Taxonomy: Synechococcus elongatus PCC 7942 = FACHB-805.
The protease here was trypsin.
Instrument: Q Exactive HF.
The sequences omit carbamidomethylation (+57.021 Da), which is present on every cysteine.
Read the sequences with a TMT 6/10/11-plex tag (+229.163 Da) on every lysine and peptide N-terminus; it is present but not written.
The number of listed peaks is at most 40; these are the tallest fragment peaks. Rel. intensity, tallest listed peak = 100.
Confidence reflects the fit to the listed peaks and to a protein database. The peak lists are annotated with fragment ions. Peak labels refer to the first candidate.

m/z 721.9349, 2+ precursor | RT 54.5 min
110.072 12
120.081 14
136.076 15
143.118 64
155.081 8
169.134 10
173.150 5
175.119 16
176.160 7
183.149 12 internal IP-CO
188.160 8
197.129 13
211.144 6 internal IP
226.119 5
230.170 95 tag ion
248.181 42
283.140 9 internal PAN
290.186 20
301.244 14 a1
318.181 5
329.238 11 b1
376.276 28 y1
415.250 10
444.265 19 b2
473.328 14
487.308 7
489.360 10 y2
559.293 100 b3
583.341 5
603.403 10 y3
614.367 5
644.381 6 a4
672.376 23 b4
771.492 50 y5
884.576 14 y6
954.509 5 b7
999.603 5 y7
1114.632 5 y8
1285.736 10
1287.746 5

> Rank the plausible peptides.
VDDIPANLK (firm)